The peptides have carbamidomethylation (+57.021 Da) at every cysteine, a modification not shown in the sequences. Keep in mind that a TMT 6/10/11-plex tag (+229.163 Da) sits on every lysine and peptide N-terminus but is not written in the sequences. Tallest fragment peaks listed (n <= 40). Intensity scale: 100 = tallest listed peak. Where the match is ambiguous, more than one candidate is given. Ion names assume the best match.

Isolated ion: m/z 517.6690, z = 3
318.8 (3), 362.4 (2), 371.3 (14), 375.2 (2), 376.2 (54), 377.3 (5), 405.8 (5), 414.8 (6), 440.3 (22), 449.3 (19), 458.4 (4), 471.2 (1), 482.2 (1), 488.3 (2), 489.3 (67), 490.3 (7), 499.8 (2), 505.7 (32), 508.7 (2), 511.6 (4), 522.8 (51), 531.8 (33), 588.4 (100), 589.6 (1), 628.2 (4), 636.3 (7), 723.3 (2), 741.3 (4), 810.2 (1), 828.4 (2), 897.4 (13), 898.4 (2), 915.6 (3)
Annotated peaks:
318.8  y3^2+
371.3  b5^2+
376.2  y1
377.3  y1 isotope
414.8  b6^2+
449.3  b7-H2O^2+
458.4  b7^2+
489.3  y2
490.3  y2 isotope
522.8  b8-H2O^2+
531.8  b8^2+
588.4  b9^2+
628.2  b4
636.3  y3
741.3  b5
828.4  b6
897.4  b7-H2O
898.4  b7-H2O isotope
915.6  b7
Candidate sequences:
#1 IATLISSFLK 0.99
Mods: only the fixed ones
Elemental formula: C68[13C]8H129N13[15N]2O18
From protein: Phosphoacetylglucosamine mutase (Pgm3, Q9CYR6)
Position in protein: 301-310
Species: Mus musculus
Order not fixed by the main ion series: I1-L4

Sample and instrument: Sampled organism(s): Mus musculus. Protease for the digest: trypsin. The spectra were recorded with CID fragmentation. Fragment tolerance: 0.5 m/z.